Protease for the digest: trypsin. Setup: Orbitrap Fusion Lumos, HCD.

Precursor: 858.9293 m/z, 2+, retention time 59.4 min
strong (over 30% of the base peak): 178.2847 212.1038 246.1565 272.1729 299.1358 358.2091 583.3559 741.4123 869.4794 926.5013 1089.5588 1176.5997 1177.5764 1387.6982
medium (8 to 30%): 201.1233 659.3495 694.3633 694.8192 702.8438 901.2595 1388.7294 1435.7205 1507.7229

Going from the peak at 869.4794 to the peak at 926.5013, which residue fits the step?
They sit 57.0219 apart, and that matches glycine (G) (residue mass 57.0215).

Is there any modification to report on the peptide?
No, there is none to report.

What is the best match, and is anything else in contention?
LDTPNSYGQGTPLTPR, very strong, 99%

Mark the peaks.
926.5013 (y9); 1089.5588 (y10); 583.3559 (y5); 272.1729 (y2); 212.1038 (int. PN); 741.4123 (y7); 1176.5997 (y11); 1387.6982 (y13); 869.4794 (y8); 299.1358 (int. PNS); 694.3633 (y13^2); 201.1233 (a2)

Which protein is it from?
Histone-lysine N-methyltransferase SETD1B (SETD1B, Q9UPS6), residues 263 to 278.

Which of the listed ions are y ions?
y2, y5, y7, y8, y9, y10, y11 and y13.

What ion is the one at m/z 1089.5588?
The ion y10 accounts for m/z 1089.5588: the last 10 residues (YGQGTPLTPR), charge 1+.

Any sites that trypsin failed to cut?
No.